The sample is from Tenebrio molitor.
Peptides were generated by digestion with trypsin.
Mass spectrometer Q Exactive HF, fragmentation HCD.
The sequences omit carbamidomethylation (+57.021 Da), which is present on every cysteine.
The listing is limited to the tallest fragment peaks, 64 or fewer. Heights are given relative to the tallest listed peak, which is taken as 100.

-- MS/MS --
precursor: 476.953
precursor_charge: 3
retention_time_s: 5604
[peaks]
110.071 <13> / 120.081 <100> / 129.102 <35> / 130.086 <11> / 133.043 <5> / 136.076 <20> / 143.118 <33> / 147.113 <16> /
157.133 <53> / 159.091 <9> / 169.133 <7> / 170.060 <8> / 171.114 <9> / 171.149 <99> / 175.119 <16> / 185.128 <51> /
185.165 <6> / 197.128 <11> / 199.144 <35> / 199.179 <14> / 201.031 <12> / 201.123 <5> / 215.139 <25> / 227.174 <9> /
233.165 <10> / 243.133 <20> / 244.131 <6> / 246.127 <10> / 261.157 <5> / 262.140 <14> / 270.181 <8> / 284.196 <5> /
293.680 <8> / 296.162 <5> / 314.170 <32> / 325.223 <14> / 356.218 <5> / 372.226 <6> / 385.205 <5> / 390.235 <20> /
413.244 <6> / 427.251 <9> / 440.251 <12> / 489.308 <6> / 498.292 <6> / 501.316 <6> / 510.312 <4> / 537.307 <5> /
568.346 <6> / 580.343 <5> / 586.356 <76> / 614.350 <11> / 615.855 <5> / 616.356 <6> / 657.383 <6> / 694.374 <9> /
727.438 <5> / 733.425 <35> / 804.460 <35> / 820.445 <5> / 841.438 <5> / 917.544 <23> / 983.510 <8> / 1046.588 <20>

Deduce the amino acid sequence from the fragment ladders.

The precursor has m/z 476.953 and charge 3+, which gives a neutral mass of 1427.837 Da.

y series | from C-terminus | start H2O + H+ (19.018):
y1 147.113: +128.095 = K
y2 262.140: +115.027 = D
y3 390.235: +128.095 = K
y4 489.308: +99.073 = V
y5 586.356: +97.048 = P
y6 733.425: +147.069 = F
y7 804.460: +71.035 = A
y8 917.544: +113.084 = L/I
y9 1046.588: +129.044 = E
Gap between the last y ion and the whole peptide (MH+): 382.26 = a gap that this step does not resolve

b-ion ladder, read starting at the N-terminus, from a single proton (1.007):
b2 199.144: +198.137 = maybe V + V
b3 270.181: +71.037 = A

Across the two ladders, b 270.181 to the complement of y 1046.588: 113.08 = L/I

Reading, N- to C-terminus: {198.137}ALELAFPVKDK (unresolved stretches are given as masses). L stands for leucine or isoleucine, which have the same mass.

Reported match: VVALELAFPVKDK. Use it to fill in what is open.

198.137 Da is VV, whose residues add up to 198.137.
Total: 1427.839 Da calculated, 1427.837 Da from the precursor.

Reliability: almost certain
Assignments: {"120.081": "imm(F)", "129.102": "y(1)-H2O", "130.086": "y(1)-NH3", "143.118": "int(VA-CO)", "147.113": "y(1)", "157.133": "int(AL-CO)", "169.133": "int(PV-CO)", "171.114": "int(VA)", "171.149": "a(2)", "185.128": "int(AL)", "197.128": "int(PV)", "199.144": "b(2)", "215.139": "int(LE-CO)", "243.133": "int(LE)", "244.131": "y(2)-H2O", "262.140": "y(2)", "270.181": "b(3)", "284.196": "int(VAL)", "293.680": "y(5)²⁺", "296.162": "int(ALE-H2O)", "314.170": "int(ALE)", "325.223": "int(PVK)", "356.218": "int(LEL)", "372.226": "y(3)-H2O", "390.235": "y(3)", "440.251": "int(PVKD)", "489.308": "y(4)", "568.346": "y(5)-H2O", "580.343": "y(10)²⁺", "586.356": "y(5)", "615.855": "y(11)²⁺", "616.356": "y(11)²⁺ M+1", "733.425": "y(6)", "804.460": "y(7)", "917.544": "y(8)", "1046.588": "y(9)"}